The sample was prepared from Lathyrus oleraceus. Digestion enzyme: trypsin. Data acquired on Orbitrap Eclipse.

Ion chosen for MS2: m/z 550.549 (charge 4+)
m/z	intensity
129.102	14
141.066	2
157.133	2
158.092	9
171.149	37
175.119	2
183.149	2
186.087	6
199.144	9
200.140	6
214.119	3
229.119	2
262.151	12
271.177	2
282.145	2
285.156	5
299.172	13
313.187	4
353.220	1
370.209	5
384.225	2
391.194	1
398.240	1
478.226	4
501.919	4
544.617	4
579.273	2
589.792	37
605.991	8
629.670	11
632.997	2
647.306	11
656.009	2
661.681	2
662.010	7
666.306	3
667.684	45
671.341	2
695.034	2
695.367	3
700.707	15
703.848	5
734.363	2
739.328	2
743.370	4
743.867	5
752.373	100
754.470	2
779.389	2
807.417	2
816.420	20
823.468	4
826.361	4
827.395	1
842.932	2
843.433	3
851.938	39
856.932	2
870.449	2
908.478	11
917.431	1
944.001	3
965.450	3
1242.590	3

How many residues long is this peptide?
Its length is 21 residues.

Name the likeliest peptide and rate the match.
* VVNALAKPIDGRGEISTSESR (prob. 99%)

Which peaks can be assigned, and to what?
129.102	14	none
141.066	2	none
157.133	2	none
158.092	9	y1-NH3
171.149	37	a2
175.119	2	y1
183.149	2	none
186.087	6	int. NA
199.144	9	b2
200.140	6	int. AK
214.119	3	int. VN
229.119	2	int. ID
262.151	12	y2
271.177	2	none
282.145	2	none
285.156	5	int. VNA
299.172	13	int. NAL
313.187	4	b3
353.220	1	none
370.209	5	int. NALA
384.225	2	b4
391.194	1	y3
398.240	1	int. VNAL
478.226	4	y4
501.919	4	y14 3+
544.617	4	y15 3+
579.273	2	y5
589.792	37	y11 2+
605.991	8	y17 3+
629.670	11	y18 3+
632.997	2	none
647.306	11	y12 2+
656.009	2	none
661.681	2	none
662.010	7	none
666.306	3	y6
667.684	45	y19 3+
671.341	2	none
695.034	2	none
695.367	3	none
700.707	15	y20 3+
703.848	5	y13 2+
734.363	2	none
739.328	2	none
743.370	4	y14-H2O 2+
743.867	5	y14-NH3 2+
752.373	100	y14 2+
754.470	2	none
779.389	2	y7
807.417	2	y15-H2O 2+
816.420	20	y15 2+
823.468	4	none
826.361	4	none
827.395	1	none
842.932	2	y16-H2O 2+
843.433	3	y16-NH3 2+
851.938	39	y16 2+
856.932	2	none
870.449	2	none
908.478	11	y17 2+
917.431	1	none
944.001	3	y18 2+
965.450	3	y9
1242.590	3	none

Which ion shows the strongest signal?
What appears at m/z 752.373 is y14 2+, namely the last 14 residues (PIDGRGEISTSESR), charge 2+.

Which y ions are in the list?
y1, y2, y3, y4, y5, y6, y7, y9, y11, y12, y13, y14, y15, y16, y17, y18, y19 and y20.

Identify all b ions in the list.
b2, b3 and b4.

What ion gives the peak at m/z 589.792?
Identity of m/z 589.792: y11 2+ - the last 11 residues (GRGEISTSESR), charge 2+.